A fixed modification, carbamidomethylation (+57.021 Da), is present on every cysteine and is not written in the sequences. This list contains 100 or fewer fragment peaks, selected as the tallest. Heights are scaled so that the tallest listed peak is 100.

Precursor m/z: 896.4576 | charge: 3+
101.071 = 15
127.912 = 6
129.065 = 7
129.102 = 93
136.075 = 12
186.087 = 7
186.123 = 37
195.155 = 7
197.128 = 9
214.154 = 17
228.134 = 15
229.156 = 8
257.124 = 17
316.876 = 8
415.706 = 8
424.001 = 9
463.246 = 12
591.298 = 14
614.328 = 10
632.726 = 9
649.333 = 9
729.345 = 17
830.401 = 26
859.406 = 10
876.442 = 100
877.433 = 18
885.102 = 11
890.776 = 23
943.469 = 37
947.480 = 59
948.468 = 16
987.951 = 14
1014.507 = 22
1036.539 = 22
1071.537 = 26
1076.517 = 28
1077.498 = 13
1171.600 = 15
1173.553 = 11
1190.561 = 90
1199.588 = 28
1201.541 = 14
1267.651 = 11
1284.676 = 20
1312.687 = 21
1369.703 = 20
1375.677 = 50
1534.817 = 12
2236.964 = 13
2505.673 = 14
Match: QITRDDTIAGQLGKNEAPSSRTSEL
Conf.: near certain, 99%
Modifications: none
Formula: C110H187N35O43
Error: -0.5 ppm
Matched intensity: 67%
Backbone bonds with an ion: 13 of 24
Taxon: Pseudomonas aeruginosa
Observed mass: 2686.351 Da
Cleavage: one end was not made by the enzyme
Stretches of unproven order: Q1-D5, P18-L25
Matched peaks: a1 = 101.071, int AG = 129.065, int GQ = 186.087, int GK = 186.123, a2 = 214.154, int AGQ = 257.124, b7++ = 415.706, b8-H2O++ = 463.246, b11-H2O++ = 591.298, b5 = 614.328, b6 = 729.345, b7 = 830.401, y8-NH3 = 859.406, y8 = 876.442, prec-NH3+++ = 890.776, b8 = 943.469, y9 = 947.480, b9 = 1014.507, b10 = 1071.537, y10 = 1076.517, a11 = 1171.600, y11-NH3 = 1173.553, y11 = 1190.561, b11 = 1199.588, b12 = 1312.687, b13 = 1369.703, y13 = 1375.677

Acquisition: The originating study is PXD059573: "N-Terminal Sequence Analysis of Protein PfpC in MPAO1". Source species: Pseudomonas aeruginosa PAO1. A Coomassie-stained gel band of the protein PfpC from Pseudomonas aeruginosa MPAO1 was digested in-gel and analysed by LC-MS/MS. The aim was to map its N-terminal sequence and detect its degradation. Recorded for this sample: strain: MPAO1; extract: in-gel protease digest. Peptides were produced with chymotrypsin as the protease. Instrument used: Q Exactive HF.